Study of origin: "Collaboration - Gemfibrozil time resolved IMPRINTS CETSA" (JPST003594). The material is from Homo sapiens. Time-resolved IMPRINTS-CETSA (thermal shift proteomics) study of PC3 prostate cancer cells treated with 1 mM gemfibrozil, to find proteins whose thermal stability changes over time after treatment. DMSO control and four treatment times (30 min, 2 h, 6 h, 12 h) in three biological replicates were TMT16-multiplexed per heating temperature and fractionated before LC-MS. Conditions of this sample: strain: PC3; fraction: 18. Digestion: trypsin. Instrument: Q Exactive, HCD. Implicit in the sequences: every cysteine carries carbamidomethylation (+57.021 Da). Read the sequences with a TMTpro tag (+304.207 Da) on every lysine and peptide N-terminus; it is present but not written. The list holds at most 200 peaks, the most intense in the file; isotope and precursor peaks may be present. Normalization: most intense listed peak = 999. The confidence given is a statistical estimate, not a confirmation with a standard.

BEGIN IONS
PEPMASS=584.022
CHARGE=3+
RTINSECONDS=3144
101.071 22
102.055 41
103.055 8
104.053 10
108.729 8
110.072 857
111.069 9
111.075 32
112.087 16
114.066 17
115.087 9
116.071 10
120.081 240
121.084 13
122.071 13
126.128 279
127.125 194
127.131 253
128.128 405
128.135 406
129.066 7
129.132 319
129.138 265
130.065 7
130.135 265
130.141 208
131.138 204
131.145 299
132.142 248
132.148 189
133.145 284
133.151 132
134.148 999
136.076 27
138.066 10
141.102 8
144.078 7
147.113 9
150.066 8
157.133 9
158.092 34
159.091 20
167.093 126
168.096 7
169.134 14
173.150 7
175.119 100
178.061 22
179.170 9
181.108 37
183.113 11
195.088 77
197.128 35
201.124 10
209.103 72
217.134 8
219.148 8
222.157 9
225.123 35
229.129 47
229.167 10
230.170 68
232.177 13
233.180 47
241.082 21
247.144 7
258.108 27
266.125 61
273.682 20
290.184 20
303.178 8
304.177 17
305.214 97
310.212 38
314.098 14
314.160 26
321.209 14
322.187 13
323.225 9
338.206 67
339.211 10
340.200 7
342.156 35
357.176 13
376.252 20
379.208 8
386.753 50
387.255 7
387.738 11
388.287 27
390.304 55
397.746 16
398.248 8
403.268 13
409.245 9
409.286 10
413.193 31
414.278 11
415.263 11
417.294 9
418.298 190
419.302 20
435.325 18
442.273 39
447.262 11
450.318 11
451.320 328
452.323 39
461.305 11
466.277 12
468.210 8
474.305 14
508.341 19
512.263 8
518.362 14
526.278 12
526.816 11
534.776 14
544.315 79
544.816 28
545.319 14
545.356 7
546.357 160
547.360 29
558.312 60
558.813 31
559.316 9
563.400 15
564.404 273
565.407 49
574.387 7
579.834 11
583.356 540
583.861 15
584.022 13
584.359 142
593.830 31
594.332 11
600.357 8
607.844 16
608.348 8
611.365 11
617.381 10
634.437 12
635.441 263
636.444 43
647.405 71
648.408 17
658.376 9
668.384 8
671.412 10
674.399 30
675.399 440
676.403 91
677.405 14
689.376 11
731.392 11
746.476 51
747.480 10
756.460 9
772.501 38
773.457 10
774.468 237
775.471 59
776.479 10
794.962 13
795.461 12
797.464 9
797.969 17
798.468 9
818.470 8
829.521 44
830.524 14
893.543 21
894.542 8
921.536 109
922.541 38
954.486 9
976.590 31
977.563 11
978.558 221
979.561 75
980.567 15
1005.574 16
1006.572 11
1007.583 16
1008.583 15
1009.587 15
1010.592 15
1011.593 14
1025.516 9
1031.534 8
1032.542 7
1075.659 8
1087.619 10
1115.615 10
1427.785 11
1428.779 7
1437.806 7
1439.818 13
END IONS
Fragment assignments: 134.148 is reporter ion; 110.072 is H immonium; 675.399 is b(3); 128.135 is reporter ion; 128.128 is reporter ion; 451.320 is y(1); 129.132 is reporter ion; 131.145 is reporter ion; 133.145 is reporter ion; 126.128 is reporter ion; 564.404 is y(2); 130.135 is reporter ion; 129.138 is reporter ion; 635.441 is y(3); 127.131 is reporter ion; 132.142 is reporter ion; 120.081 is F immonium; 774.468 is b(4); 978.558 is b(6); 130.141 is reporter ion; 131.138 is reporter ion; 127.125 is reporter ion; 418.298 is b(1); 132.148 is reporter ion; 546.357 is b(2); 133.151 is reporter ion; 167.093 is internal-GH-CO; 921.536 is b(5); 305.214 is whole tag; 676.403 is b(3) M+1; 195.088 is internal-GH; 979.561 is b(6) M+1; 209.103 is internal-HA; 647.405 is a(3); 266.125 is internal-GHA; 558.312 is b(7) 2+; 775.471 is b(4) M+1; 390.304 is a(1); 746.476 is a(4); 386.753 is y(4) 2+; 565.407 is y(2) M+1; 829.521 is y(5); 636.444 is y(3) M+1; 102.055 is E immonium; 452.323 is y(1) M+1; 772.501 is y(4); 922.541 is b(5) M+1; 181.108 is internal-HA-CO; 342.156 is internal-FGH; 111.075 is H immonium M+1; 976.590 is y(6); 558.813 is b(7) 2+ M+1; 593.830 is b(8) 2+; 413.193 is internal-FGHA; 547.360 is b(2) M+1; 258.108 is internal-QE; 101.071 is Q immonium; 893.543 is a(5); 419.302 is b(1) M+1; 648.408 is a(3) M+1; 980.567 is b(6) M+2; 518.362 is a(2); 830.524 is y(5) M+1; 677.405 is b(3) M+2; 322.187 is internal-HAI; 121.084 is F immonium M+1; 357.176 is internal-QEV; 584.022 is precursor 3+; 594.332 is b(8) 2+ M+1; 415.263 is y(5) 2+; 747.480 is a(4) M+1; 776.479 is b(4) M+2; 1115.615 is b(7); 1087.619 is a(7); 756.460 is b(4)-H2O; 658.376 is b(3)-NH3; 559.316 is b(7) 2+ M+2; 379.208 is internal-GHAI; 219.148 is internal-VF-CO; 894.542 is a(5) M+1; 1075.659 is y(7); 387.255 is y(4) 2+ M+1; 168.096 is internal-GH-CO M+1; 247.144 is internal-VF
Best candidate: LQEVFGHAIK [99%]
Theoretical neutral mass: 1749.0434 Da
Matched intensity: 80%
Bond coverage: 9 of 9
Taxon: Homo sapiens
Stretches of unproven order: none